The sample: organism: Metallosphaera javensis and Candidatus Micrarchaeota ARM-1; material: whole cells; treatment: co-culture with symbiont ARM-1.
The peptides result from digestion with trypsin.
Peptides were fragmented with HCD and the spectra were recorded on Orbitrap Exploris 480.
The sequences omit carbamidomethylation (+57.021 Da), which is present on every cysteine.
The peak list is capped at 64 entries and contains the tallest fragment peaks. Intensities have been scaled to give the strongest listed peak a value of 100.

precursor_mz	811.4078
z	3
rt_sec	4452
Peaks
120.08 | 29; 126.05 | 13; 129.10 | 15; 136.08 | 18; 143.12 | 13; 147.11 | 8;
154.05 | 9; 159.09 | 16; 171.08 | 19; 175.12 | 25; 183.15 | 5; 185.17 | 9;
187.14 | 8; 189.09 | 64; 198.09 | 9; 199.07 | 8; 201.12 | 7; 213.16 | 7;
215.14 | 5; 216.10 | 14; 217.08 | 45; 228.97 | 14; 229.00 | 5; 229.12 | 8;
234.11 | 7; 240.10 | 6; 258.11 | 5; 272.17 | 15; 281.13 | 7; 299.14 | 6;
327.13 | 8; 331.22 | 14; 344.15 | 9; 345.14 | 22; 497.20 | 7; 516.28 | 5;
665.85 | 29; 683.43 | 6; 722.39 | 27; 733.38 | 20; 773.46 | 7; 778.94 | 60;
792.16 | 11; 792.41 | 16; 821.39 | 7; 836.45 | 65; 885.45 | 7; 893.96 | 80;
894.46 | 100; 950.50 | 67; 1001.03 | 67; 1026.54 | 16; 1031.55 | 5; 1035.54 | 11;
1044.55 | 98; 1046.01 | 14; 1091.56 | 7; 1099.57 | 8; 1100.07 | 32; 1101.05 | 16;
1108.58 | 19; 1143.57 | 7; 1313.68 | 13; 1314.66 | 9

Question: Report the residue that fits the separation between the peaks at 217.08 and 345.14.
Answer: Spacing 128.06 -> glutamine (Q), residue mass 128.06.

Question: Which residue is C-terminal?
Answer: Arginine (R)

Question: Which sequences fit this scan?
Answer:
#1 SEQSTIDDILGLEEESLLERR [very high, 99%]

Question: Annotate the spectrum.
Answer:
894.46 y15 2+ isotope
1044.55 y18 2+
893.96 y15 2+
1001.03 y17 2+
950.50 y16 2+
836.45 y14 2+
189.09 a2
778.94 y13 2+
217.08 b2
1100.07 y19-NH3 2+
665.85 y11 2+
722.39 y12 2+
175.12 y1
345.14 b3
1108.58 y19 2+
216.10 int QS
331.22 y2
1313.68 y11-NH3
1035.54 y18-H2O 2+
198.09 int QS-H2O
344.15 int IDD
327.13 b3-H2O
229.12 int ID
1099.57 y19-H2O 2+
199.07 b2-H2O
187.14 int TI-CO
773.46 y6
201.12 int SL
885.45 y15-NH3 2+
1143.57 y9-NH3
240.10 int EQ-H2O
1031.55 y8
215.14 int TI
516.28 y8 2+
258.11 int EQ